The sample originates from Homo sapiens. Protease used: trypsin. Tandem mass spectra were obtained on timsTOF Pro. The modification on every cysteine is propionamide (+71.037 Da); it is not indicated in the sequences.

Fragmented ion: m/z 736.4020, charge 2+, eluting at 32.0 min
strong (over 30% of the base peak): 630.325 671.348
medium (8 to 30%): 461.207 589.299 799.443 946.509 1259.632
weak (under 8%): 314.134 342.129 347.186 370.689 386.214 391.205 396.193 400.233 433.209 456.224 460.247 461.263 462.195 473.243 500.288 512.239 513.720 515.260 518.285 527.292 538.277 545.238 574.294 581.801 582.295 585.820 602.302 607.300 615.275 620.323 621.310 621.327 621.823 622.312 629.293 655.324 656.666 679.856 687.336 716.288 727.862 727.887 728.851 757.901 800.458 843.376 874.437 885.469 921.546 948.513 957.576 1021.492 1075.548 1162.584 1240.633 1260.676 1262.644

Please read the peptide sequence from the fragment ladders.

The precursor's neutral mass is 1470.789 Da, given m/z 736.4020 and charge 2+.

Starting from water plus a proton (19.018), the y series reads from the C-terminus:
y 386.214: +367.196 = a gap, not read here
y 473.243: +87.029 = S
y 574.294: +101.051 = T
y 671.348: +97.054 = P
y 799.443: +128.095 = K
y 946.509: +147.066 = F
y 1075.548: +129.039 = E
y 1162.584: +87.036 = S
y 1259.632: +97.048 = P
The whole peptide (MH+) lies 212.16 above the last y ion, matching a gap that may be L/I + V (this step gives no order)

Putting the steps together: <212.16>PSEFKPTS<367.196>. This is not a full sequence.

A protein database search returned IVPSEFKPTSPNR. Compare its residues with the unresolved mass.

IV accounts for the 212.16 gap (calc. 212.152).
PNR accounts for the 367.196 gap (calc. 367.197).
Its calculated mass is 1470.783 Da, and the precursor gives 1470.789.

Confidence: confident, 99%
Fragment annotation:
- y11++, 630.325
- y6, 671.348
- y11, 1259.632
- y7, 799.443
- int PSEFK, 589.299
- y8, 946.509
- y12++, 679.856
- int PSE, 314.134
- y10++, 581.801
- y9, 1075.548
- precursor-NH3++, 727.887
- y5, 574.294
- y4, 473.243
- y3, 386.214
- y9++, 538.277
- y4-NH3, 456.224
- b9++, 500.288
- y11-H2O++, 621.310
- y10, 1162.584